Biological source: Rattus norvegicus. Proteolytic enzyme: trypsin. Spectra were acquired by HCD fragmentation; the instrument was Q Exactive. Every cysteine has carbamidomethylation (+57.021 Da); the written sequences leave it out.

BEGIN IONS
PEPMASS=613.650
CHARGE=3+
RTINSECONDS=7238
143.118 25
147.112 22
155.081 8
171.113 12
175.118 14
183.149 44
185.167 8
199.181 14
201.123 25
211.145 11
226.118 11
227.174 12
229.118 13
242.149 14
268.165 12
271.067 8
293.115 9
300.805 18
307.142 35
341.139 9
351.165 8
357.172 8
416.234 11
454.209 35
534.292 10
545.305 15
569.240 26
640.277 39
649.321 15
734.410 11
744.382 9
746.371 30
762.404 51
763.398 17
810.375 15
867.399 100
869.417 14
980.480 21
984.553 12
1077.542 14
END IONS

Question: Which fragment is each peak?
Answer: [(147.112, "y1 +K"), (307.142, "y2 +C"), (454.209, "y3 +F"), (569.240, "y4 +D"), (640.277, "y5 +A"), (810.375, "y7 +GL"), (867.399, "y8 +G"), (980.480, "y9 +I"), (1077.542, "y10 +P"), (229.118, "b2 +LD"), (649.321, "b5 +KEY"), (762.404, "b6 +L"), (744.382, "b6-H2O"), (201.123, "a2"), (734.410, "a6"), (143.118, "int(IG-CO)"), (171.113, "int(IG)"), (183.149, "int(LP-CO)"), (211.145, "int(LP)"), (242.149, "int(GLA)"), (268.165, "int(PIG)"), (293.115, "int(EY)"), (534.292, "int(KEYL)")]

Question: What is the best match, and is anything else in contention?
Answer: LDKEYLPIGGLADFCK
Estimated probability: 99%

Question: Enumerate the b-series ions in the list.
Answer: b2, b5 and b6.

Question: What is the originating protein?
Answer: Aspartate aminotransferase, mitochondrial (Got2, P00507), residues 92 to 107 (other genes whose proteins hold it: 1).

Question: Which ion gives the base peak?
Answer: What appears at m/z 867.399 is y8, namely the last 8 residues (GGLADFCK), charge 1+.